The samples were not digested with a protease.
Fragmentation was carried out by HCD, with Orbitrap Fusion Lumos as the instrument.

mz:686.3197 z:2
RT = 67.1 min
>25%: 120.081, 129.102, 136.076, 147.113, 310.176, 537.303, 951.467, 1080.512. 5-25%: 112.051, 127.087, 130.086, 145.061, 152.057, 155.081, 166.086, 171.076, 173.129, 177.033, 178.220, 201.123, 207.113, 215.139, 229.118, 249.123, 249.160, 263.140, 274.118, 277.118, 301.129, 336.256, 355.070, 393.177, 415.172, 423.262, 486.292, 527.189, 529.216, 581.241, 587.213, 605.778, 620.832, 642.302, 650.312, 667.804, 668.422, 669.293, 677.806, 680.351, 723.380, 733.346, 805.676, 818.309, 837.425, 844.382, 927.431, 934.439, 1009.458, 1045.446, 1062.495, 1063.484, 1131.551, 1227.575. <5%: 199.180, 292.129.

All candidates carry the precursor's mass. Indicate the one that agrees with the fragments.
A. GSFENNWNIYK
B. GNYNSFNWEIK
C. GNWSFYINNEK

(A)
Compare the matched b and y ions: 11 for A, 1 for B and 1 for C.

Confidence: 0.99
Peaks accounted for: 120.081 (immonium F); 951.467 (y7); 310.176 (y2); 1080.512 (y8); 129.102 (y1-H2O); 537.303 (y4); 136.076 (immonium Y); 147.113 (y1); 274.118 (b3-H2O); 837.425 (y6); 723.380 (y5); 277.118 (internal FE); 1063.484 (y8-NH3); 249.123 (internal FE-CO); 130.086 (y1-NH3); 934.439 (y7-NH3); 423.262 (y3); 1062.495 (y8-H2O); 1045.446 (b9-NH3); 529.216 (internal NNWN); 415.172 (internal NNW); 818.309 (b7-NH3); 677.806 (prec-NH3++); 145.061 (b2); 1227.575 (y9); 605.778 (y9-NH3++); 301.129 (internal NW); 292.129 (b3)